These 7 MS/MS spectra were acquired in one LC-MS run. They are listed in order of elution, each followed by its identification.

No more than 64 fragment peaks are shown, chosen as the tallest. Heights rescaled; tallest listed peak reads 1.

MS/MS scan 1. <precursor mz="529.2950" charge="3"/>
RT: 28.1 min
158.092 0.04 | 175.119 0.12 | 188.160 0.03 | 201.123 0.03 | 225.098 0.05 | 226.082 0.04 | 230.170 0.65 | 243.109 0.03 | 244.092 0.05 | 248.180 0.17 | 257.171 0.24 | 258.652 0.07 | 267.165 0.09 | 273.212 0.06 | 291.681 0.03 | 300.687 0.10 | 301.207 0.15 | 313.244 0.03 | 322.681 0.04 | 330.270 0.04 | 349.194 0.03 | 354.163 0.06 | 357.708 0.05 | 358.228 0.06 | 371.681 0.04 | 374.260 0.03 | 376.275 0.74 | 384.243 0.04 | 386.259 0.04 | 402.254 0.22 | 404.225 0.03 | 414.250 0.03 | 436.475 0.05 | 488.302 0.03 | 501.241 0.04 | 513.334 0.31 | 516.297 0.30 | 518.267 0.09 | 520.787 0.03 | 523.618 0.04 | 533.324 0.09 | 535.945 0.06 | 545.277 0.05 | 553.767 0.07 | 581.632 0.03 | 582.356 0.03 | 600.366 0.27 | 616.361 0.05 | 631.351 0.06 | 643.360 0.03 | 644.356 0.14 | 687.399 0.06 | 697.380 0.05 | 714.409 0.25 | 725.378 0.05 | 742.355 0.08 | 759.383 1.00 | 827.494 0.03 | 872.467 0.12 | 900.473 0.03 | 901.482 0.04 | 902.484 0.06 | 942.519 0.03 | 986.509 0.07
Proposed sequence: (+229.16)-ATNQDINSHK(+229.16)
Match probability: 0.99
Alternative assignments: n/a
Annotated peaks:
158.092 0.04 none | 175.119 0.12 none | 188.160 0.03 none | 201.123 0.03 none | 225.098 0.05 internal-SH | 226.082 0.04 none | 230.170 0.65 cleaved tag | 243.109 0.03 internal-NQ | 244.092 0.05 internal-QD | 248.180 0.17 none | 257.171 0.24 y2(2+) | 258.652 0.07 none | 267.165 0.09 none | 273.212 0.06 a1 | 291.681 0.03 y3-H2O(2+) | 300.687 0.10 y3(2+) | 301.207 0.15 b1 | 313.244 0.03 none | 322.681 0.04 none | 330.270 0.04 none | 349.194 0.03 y4-NH3(2+) | 354.163 0.06 none | 357.708 0.05 y4(2+) | 358.228 0.06 none | 371.681 0.04 none | 374.260 0.03 a2 | 376.275 0.74 y1 | 384.243 0.04 b2-H2O | 386.259 0.04 none | 402.254 0.22 b2 | 404.225 0.03 none | 414.250 0.03 y5(2+) | 436.475 0.05 none | 488.302 0.03 a3 | 501.241 0.04 none | 513.334 0.31 y2 | 516.297 0.30 b3 | 518.267 0.09 none | 520.787 0.03 none | 523.618 0.04 precursor-NH3(3+) | 533.324 0.09 none | 535.945 0.06 none | 545.277 0.05 none | 553.767 0.07 none | 581.632 0.03 none | 582.356 0.03 y3-H2O | 600.366 0.27 y3 | 616.361 0.05 a4 | 631.351 0.06 none | 643.360 0.03 none | 644.356 0.14 b4 | 687.399 0.06 none | 697.380 0.05 y4-NH3 | 714.409 0.25 y4 | 725.378 0.05 none | 742.355 0.08 b5-NH3 | 759.383 1.00 b5 | 827.494 0.03 y5 | 872.467 0.12 b6 | 900.473 0.03 none | 901.482 0.04 none | 902.484 0.06 none | 942.519 0.03 y6 | 986.509 0.07 b7

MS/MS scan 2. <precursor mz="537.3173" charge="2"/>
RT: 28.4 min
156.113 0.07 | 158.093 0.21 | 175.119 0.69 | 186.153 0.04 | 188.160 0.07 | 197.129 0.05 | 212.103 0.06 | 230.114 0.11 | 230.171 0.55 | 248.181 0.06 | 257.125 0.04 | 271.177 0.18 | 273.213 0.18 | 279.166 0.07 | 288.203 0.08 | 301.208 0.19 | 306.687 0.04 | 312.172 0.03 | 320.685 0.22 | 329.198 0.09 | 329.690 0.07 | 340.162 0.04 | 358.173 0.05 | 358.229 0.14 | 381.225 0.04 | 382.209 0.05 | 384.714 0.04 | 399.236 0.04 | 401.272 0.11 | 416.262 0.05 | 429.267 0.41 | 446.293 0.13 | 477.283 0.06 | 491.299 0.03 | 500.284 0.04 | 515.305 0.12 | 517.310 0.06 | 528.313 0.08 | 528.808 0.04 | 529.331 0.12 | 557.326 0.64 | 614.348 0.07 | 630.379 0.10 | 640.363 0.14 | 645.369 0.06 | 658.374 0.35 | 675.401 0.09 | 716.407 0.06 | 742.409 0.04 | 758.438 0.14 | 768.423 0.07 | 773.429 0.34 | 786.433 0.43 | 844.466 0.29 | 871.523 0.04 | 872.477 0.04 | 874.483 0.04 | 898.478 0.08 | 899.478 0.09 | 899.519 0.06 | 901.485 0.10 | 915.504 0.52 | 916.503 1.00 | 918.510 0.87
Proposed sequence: (+229.16)-AGAQTQLR
Match probability: 0.99
Alternative assignments: n/a
Annotated peaks:
156.113 0.07 none | 158.093 0.21 y1-NH3 | 175.119 0.69 y1 | 186.153 0.04 none | 188.160 0.07 none | 197.129 0.05 none | 212.103 0.06 internal-QT-H2O | 230.114 0.11 internal-QT | 230.171 0.55 cleaved tag | 248.181 0.06 none | 257.125 0.04 internal-GAQ | 271.177 0.18 y2-NH3 | 273.213 0.18 a1 | 279.166 0.07 none | 288.203 0.08 y2 | 301.208 0.19 b1 | 306.687 0.04 none | 312.172 0.03 none | 320.685 0.22 none | 329.198 0.09 none | 329.690 0.07 none | 340.162 0.04 internal-QTQ-H2O | 358.173 0.05 internal-QTQ | 358.229 0.14 b2 | 381.225 0.04 none | 382.209 0.05 none | 384.714 0.04 none | 399.236 0.04 y3-NH3 | 401.272 0.11 a3 | 416.262 0.05 y3 | 429.267 0.41 b3 | 446.293 0.13 none | 477.283 0.06 none | 491.299 0.03 none | 500.284 0.04 y4-NH3 | 515.305 0.12 none | 517.310 0.06 y4 | 528.313 0.08 precursor-H2O(2+) | 528.808 0.04 precursor-NH3(2+) | 529.331 0.12 a4 | 557.326 0.64 b4 | 614.348 0.07 none | 630.379 0.10 a5 | 640.363 0.14 b5-H2O | 645.369 0.06 y5 | 658.374 0.35 b5 | 675.401 0.09 none | 716.407 0.06 y6 | 742.409 0.04 none | 758.438 0.14 a6 | 768.423 0.07 b6-H2O | 773.429 0.34 y7 | 786.433 0.43 b6 | 844.466 0.29 none | 871.523 0.04 a7 | 872.477 0.04 none | 874.483 0.04 none | 898.478 0.08 none | 899.478 0.09 none | 899.519 0.06 b7 | 901.485 0.10 none | 915.504 0.52 none | 916.503 1.00 none | 918.510 0.87 none

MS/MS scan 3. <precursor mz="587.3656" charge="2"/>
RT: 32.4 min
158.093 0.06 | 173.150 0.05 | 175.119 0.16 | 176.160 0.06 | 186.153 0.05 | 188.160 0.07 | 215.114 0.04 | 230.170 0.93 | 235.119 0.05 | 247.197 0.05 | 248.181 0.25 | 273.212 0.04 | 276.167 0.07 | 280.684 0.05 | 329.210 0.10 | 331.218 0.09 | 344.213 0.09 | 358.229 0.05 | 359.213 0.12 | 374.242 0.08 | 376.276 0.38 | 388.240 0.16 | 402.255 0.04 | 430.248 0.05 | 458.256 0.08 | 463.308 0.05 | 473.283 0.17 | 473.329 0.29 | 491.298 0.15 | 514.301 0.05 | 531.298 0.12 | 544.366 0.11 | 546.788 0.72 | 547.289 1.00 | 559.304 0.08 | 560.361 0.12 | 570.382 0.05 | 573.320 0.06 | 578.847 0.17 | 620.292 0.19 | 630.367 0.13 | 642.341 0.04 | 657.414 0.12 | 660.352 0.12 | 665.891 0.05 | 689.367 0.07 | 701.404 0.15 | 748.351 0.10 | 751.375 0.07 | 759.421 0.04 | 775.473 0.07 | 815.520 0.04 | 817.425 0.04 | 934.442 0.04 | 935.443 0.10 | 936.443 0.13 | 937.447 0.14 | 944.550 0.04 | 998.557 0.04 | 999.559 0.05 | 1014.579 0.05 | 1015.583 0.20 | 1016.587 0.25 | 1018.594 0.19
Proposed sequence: (+229.16)-EATVAPK(+229.16)
Match probability: 0.99
Alternative assignments: n/a
Annotated peaks:
158.093 0.06 none | 173.150 0.05 none | 175.119 0.16 none | 176.160 0.06 none | 186.153 0.05 none | 188.160 0.07 none | 215.114 0.04 none | 230.170 0.93 cleaved tag | 235.119 0.05 none | 247.197 0.05 none | 248.181 0.25 none | 273.212 0.04 none | 276.167 0.07 none | 280.684 0.05 none | 329.210 0.10 none | 331.218 0.09 a1 | 344.213 0.09 none | 358.229 0.05 none | 359.213 0.12 b1 | 374.242 0.08 none | 376.276 0.38 y1 | 388.240 0.16 none | 402.255 0.04 a2 | 430.248 0.05 b2 | 458.256 0.08 none | 463.308 0.05 none | 473.283 0.17 none | 473.329 0.29 y2 | 491.298 0.15 none | 514.301 0.05 none | 531.298 0.12 b3 | 544.366 0.11 y3 | 546.788 0.72 none | 547.289 1.00 none | 559.304 0.08 none | 560.361 0.12 none | 570.382 0.05 none | 573.320 0.06 none | 578.847 0.17 none | 620.292 0.19 none | 630.367 0.13 b4 | 642.341 0.04 none | 657.414 0.12 none | 660.352 0.12 none | 665.891 0.05 none | 689.367 0.07 none | 701.404 0.15 b5 | 748.351 0.10 none | 751.375 0.07 none | 759.421 0.04 none | 775.473 0.07 none | 815.520 0.04 y6 | 817.425 0.04 none | 934.442 0.04 none | 935.443 0.10 none | 936.443 0.13 none | 937.447 0.14 none | 944.550 0.04 none | 998.557 0.04 none | 999.559 0.05 none | 1014.579 0.05 none | 1015.583 0.20 none | 1016.587 0.25 none | 1018.594 0.19 none

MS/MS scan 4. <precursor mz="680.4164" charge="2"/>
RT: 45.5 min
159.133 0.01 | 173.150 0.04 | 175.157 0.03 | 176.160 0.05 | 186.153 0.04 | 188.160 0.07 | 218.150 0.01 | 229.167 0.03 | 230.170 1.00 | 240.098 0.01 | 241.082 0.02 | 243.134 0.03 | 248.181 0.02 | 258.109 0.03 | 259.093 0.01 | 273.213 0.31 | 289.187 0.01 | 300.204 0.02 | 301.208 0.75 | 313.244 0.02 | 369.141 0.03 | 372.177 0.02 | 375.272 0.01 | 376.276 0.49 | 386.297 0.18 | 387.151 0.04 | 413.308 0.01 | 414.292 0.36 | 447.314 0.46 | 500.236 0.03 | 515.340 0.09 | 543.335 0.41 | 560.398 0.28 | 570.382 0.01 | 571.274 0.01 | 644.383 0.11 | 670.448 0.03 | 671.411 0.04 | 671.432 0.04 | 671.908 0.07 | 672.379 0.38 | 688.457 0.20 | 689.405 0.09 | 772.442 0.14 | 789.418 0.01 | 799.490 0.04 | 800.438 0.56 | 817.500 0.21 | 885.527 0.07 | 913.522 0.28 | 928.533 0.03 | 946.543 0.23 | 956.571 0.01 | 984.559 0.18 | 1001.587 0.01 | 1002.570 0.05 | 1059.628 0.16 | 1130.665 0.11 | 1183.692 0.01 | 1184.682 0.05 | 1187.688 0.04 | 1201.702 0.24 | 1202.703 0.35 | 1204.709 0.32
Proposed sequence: (+229.16)-AIEEQLAK(+229.16)
Match probability: 0.99
Alternative assignments: n/a
Annotated peaks:
159.133 0.01 none | 173.150 0.04 none | 175.157 0.03 none | 176.160 0.05 none | 186.153 0.04 none | 188.160 0.07 none | 218.150 0.01 none | 229.167 0.03 none | 230.170 1.00 cleaved tag | 240.098 0.01 internal-EQ-H2O | 241.082 0.02 internal-EE-H2O | 243.134 0.03 internal-IE | 248.181 0.02 none | 258.109 0.03 internal-EQ | 259.093 0.01 internal-EE | 273.213 0.31 a1 | 289.187 0.01 none | 300.204 0.02 none | 301.208 0.75 b1 | 313.244 0.02 none | 369.141 0.03 internal-EEQ-H2O | 372.177 0.02 internal-IEE | 375.272 0.01 none | 376.276 0.49 y1 | 386.297 0.18 a2 | 387.151 0.04 internal-EEQ | 413.308 0.01 none | 414.292 0.36 b2 | 447.314 0.46 y2 | 500.236 0.03 internal-IEEQ | 515.340 0.09 a3 | 543.335 0.41 b3 | 560.398 0.28 y3 | 570.382 0.01 none | 571.274 0.01 none | 644.383 0.11 a4 | 670.448 0.03 y4-H2O | 671.411 0.04 precursor-H2O(2+) | 671.432 0.04 y4-NH3 | 671.908 0.07 precursor-NH3(2+) | 672.379 0.38 b4 | 688.457 0.20 y4 | 689.405 0.09 none | 772.442 0.14 a5 | 789.418 0.01 none | 799.490 0.04 y5-H2O | 800.438 0.56 b5 | 817.500 0.21 y5 | 885.527 0.07 a6 | 913.522 0.28 b6 | 928.533 0.03 y6-H2O | 946.543 0.23 y6 | 956.571 0.01 none | 984.559 0.18 b7 | 1001.587 0.01 none | 1002.570 0.05 none | 1059.628 0.16 y7 | 1130.665 0.11 none | 1183.692 0.01 none | 1184.682 0.05 none | 1187.688 0.04 none | 1201.702 0.24 none | 1202.703 0.35 none | 1204.709 0.32 none

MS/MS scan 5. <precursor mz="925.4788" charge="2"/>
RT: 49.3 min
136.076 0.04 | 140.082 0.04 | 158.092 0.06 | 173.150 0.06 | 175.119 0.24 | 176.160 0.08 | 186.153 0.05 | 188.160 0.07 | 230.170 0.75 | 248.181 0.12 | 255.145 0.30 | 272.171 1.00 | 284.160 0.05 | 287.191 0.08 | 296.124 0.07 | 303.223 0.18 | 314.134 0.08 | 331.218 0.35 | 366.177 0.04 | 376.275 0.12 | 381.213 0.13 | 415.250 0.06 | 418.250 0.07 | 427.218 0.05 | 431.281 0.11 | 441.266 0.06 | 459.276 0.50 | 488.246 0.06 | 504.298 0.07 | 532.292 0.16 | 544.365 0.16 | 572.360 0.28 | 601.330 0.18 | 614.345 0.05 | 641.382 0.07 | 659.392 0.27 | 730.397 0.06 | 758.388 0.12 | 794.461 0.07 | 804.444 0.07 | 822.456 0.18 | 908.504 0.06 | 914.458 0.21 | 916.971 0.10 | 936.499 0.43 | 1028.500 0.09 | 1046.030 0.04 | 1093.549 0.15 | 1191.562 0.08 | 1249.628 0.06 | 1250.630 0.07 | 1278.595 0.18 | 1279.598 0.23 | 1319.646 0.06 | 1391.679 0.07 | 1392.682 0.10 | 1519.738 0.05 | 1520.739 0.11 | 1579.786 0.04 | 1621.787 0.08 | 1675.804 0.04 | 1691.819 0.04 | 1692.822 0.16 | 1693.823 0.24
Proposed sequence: (+229.16)-TQISYNPSELSEPR
Match probability: 0.99
Alternative assignments: n/a
Annotated peaks:
136.076 0.04 immonium Y | 140.082 0.04 none | 158.092 0.06 y1-NH3 | 173.150 0.06 none | 175.119 0.24 y1 | 176.160 0.08 none | 186.153 0.05 none | 188.160 0.07 none | 230.170 0.75 cleaved tag | 248.181 0.12 none | 255.145 0.30 y2-NH3 | 272.171 1.00 y2 | 284.160 0.05 none | 287.191 0.08 none | 296.124 0.07 internal-PSE-H2O | 303.223 0.18 a1 | 314.134 0.08 internal-PSE | 331.218 0.35 b1 | 366.177 0.04 none | 376.275 0.12 none | 381.213 0.13 none | 415.250 0.06 none | 418.250 0.07 none | 427.218 0.05 internal-PSEL | 431.281 0.11 a2 | 441.266 0.06 b2-H2O | 459.276 0.50 b2 | 488.246 0.06 y4 | 504.298 0.07 none | 532.292 0.16 none | 544.365 0.16 a3 | 572.360 0.28 b3 | 601.330 0.18 y5 | 614.345 0.05 none | 641.382 0.07 b4-H2O | 659.392 0.27 b4 | 730.397 0.06 none | 758.388 0.12 none | 794.461 0.07 a5 | 804.444 0.07 b5-H2O | 822.456 0.18 b5 | 908.504 0.06 a6 | 914.458 0.21 y8 | 916.971 0.10 precursor-NH3(2+) | 936.499 0.43 b6 | 1028.500 0.09 y9 | 1046.030 0.04 none | 1093.549 0.15 none | 1191.562 0.08 y10 | 1249.628 0.06 b9 | 1250.630 0.07 b9 13C | 1278.595 0.18 y11 | 1279.598 0.23 y11 13C | 1319.646 0.06 none | 1391.679 0.07 y12 | 1392.682 0.10 y12 13C | 1519.738 0.05 y13 | 1520.739 0.11 none | 1579.786 0.04 none | 1621.787 0.08 none | 1675.804 0.04 none | 1691.819 0.04 none | 1692.822 0.16 none | 1693.823 0.24 none

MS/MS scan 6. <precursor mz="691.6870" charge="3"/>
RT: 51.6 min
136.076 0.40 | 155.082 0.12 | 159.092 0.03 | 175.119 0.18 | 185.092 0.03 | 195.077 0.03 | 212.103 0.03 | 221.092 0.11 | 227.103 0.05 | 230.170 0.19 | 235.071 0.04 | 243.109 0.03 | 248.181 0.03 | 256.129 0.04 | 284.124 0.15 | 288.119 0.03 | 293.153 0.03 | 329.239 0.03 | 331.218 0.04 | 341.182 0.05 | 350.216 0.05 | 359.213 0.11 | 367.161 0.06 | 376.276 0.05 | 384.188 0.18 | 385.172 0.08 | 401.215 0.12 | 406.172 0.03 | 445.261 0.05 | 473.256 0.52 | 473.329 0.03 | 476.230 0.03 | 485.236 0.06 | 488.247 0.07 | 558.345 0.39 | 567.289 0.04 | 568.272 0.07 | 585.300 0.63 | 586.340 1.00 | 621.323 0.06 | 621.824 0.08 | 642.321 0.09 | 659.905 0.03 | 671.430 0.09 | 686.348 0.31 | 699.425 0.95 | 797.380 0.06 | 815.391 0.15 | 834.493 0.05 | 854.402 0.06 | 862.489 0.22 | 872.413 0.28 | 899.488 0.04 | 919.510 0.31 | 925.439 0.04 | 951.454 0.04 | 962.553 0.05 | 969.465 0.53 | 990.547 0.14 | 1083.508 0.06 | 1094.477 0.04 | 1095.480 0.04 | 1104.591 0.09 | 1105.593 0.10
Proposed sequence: (+229.16)-ENILYGANPGETPSPER
Match probability: 0.99
Alternative assignments: n/a
Annotated peaks:
136.076 0.40 immonium Y | 155.082 0.12 internal-PG | 159.092 0.03 none | 175.119 0.18 y1 | 185.092 0.03 internal-PS | 195.077 0.03 none | 212.103 0.03 internal-NP | 221.092 0.11 internal-YG | 227.103 0.05 internal-PE | 230.170 0.19 cleaved tag | 235.071 0.04 none | 243.109 0.03 internal-GAN | 248.181 0.03 none | 256.129 0.04 none | 284.124 0.15 internal-PGE | 288.119 0.03 internal-GET | 293.153 0.03 y5(2+) | 329.239 0.03 none | 331.218 0.04 a1 | 341.182 0.05 none | 350.216 0.05 none | 359.213 0.11 b1 | 367.161 0.06 none | 376.276 0.05 none | 384.188 0.18 y3-NH3 | 385.172 0.08 internal-PGET | 401.215 0.12 y3 | 406.172 0.03 internal-YGAN | 445.261 0.05 a2 | 473.256 0.52 b2 | 473.329 0.03 none | 476.230 0.03 y9-H2O(2+) | 485.236 0.06 y9(2+) | 488.247 0.07 y4 | 558.345 0.39 a3 | 567.289 0.04 y5-H2O | 568.272 0.07 y5-NH3 | 585.300 0.63 y5 | 586.340 1.00 b3 | 621.323 0.06 none | 621.824 0.08 none | 642.321 0.09 none | 659.905 0.03 none | 671.430 0.09 a4 | 686.348 0.31 y6 | 699.425 0.95 b4 | 797.380 0.06 y7-H2O | 815.391 0.15 y7 | 834.493 0.05 a5 | 854.402 0.06 y8-H2O | 862.489 0.22 b5 | 872.413 0.28 y8 | 899.488 0.04 none | 919.510 0.31 b6 | 925.439 0.04 none | 951.454 0.04 y9-H2O | 962.553 0.05 a7 | 969.465 0.53 y9 | 990.547 0.14 b7 | 1083.508 0.06 y10 | 1094.477 0.04 none | 1095.480 0.04 none | 1104.591 0.09 b8 | 1105.593 0.10 b8 13C

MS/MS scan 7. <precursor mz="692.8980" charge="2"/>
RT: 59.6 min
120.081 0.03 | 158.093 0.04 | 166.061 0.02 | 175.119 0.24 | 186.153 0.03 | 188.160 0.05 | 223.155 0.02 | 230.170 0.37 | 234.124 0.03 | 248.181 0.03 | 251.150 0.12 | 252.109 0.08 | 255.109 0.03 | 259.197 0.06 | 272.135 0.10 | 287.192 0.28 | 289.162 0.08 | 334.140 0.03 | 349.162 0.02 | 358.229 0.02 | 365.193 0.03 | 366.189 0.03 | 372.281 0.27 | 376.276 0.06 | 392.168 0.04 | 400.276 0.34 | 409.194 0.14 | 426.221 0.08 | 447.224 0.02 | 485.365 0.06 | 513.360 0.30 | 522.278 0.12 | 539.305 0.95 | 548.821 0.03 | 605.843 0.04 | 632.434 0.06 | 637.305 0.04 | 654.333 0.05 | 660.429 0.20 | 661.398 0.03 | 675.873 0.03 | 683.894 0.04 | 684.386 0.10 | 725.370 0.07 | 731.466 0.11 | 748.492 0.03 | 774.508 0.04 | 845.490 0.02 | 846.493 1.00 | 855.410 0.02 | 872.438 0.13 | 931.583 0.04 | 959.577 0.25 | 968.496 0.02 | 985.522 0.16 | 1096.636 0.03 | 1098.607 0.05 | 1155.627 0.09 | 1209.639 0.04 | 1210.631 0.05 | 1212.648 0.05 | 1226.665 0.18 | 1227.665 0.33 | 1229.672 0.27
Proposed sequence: (+229.16)-GILFADLHNR
Match probability: 0.99
Alternative assignments: n/a
Annotated peaks:
120.081 0.03 immonium F | 158.093 0.04 y1-NH3 | 166.061 0.02 none | 175.119 0.24 y1 | 186.153 0.03 none | 188.160 0.05 none | 223.155 0.02 internal-LH-CO | 230.170 0.37 cleaved tag | 234.124 0.03 none | 248.181 0.03 none | 251.150 0.12 internal-LH | 252.109 0.08 internal-HN | 255.109 0.03 none | 259.197 0.06 a1 | 272.135 0.10 y2-NH3 | 287.192 0.28 b1 | 289.162 0.08 y2 | 334.140 0.03 internal-FAD | 349.162 0.02 none | 358.229 0.02 none | 365.193 0.03 internal-LHN | 366.189 0.03 none | 372.281 0.27 a2 | 376.276 0.06 none | 392.168 0.04 none | 400.276 0.34 b2 | 409.194 0.14 y3-NH3 | 426.221 0.08 y3 | 447.224 0.02 internal-LFAD | 485.365 0.06 a3 | 513.360 0.30 b3 | 522.278 0.12 y4-NH3 | 539.305 0.95 y4 | 548.821 0.03 b8(2+) | 605.843 0.04 b9(2+) | 632.434 0.06 a4 | 637.305 0.04 y5-NH3 | 654.333 0.05 y5 | 660.429 0.20 b4 | 661.398 0.03 none | 675.873 0.03 none | 683.894 0.04 precursor-H2O(2+) | 684.386 0.10 precursor-NH3(2+) | 725.370 0.07 y6 | 731.466 0.11 b5 | 748.492 0.03 none | 774.508 0.04 none | 845.490 0.02 none | 846.493 1.00 b6 | 855.410 0.02 y7-NH3 | 872.438 0.13 y7 | 931.583 0.04 a7 | 959.577 0.25 b7 | 968.496 0.02 y8-NH3 | 985.522 0.16 y8 | 1096.636 0.03 b8 | 1098.607 0.05 y9 | 1155.627 0.09 none | 1209.639 0.04 none | 1210.631 0.05 none | 1212.648 0.05 none | 1226.665 0.18 none | 1227.665 0.33 none | 1229.672 0.27 none

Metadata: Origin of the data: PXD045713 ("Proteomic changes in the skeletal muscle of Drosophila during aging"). The sample under study is from Drosophila melanogaster. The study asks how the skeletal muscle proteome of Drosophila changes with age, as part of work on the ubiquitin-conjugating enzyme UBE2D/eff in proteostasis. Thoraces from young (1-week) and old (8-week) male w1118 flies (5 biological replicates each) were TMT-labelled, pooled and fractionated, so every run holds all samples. Conditions of this sample: run type: fraction series; strain: w1118; material: thorax (skeletal muscle), male; mixed conditions: age 1 week and 8 weeks; fraction: 11. Enzymatic digestion was performed using trypsin. Run on Orbitrap Fusion, fragmented with HCD.